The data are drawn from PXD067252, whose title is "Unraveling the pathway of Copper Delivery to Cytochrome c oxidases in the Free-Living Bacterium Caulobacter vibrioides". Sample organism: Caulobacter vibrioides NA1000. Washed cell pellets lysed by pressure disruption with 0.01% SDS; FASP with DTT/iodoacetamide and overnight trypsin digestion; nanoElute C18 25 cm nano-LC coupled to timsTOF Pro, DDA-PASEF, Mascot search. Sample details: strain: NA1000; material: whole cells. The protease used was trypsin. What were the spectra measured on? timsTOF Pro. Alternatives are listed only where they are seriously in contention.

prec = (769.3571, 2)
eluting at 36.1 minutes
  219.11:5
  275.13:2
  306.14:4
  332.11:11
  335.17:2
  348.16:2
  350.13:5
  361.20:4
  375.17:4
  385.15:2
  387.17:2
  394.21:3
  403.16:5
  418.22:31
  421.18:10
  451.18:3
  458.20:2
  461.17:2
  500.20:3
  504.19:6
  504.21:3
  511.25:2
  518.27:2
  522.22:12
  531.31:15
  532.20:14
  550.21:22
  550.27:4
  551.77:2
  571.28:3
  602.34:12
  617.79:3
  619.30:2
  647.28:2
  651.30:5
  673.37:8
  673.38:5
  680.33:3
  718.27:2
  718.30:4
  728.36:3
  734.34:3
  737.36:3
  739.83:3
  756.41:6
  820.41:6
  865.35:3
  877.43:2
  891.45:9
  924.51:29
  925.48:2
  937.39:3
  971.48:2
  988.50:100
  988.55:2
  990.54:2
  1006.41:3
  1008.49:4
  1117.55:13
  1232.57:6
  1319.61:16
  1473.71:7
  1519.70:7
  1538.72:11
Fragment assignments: 219.11: b2, 306.14: b3, 332.11: int SDE, 350.13: int FSD, 361.20: y2, 387.17: int PAM[+15.9949]A, 403.16: b4-H2O, 418.22: y3, 421.18: b4, 522.22: a5, 531.31: y4, 532.20: b5-H2O, 550.21: b5, 550.27: y10-H2O^2, 602.34: y5, 647.28: b6, 651.30: y12-H2O^2, 673.38: y6, 718.30: b7, 737.36: precursor-CH4SO^2, 756.41: y7-CH4SO, 820.41: y7, 865.35: b8, 891.45: y8, 924.51: y9-CH4SO, 971.48: y9-NH3, 988.50: y9, 1117.55: y10, 1232.57: y11, 1319.61: y12
Possible sequences:
  AFSDEPAM[+15.9949]AAIGWR (near certain, 99%)
Mods: oxidation on M8
Elemental formula: C68H100N18O21S
Calculated monoisotopic mass: 1536.7031 Da
Mass error: -2.3 ppm
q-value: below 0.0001
Order not fixed by the main ion series: A1-F2, W13-R14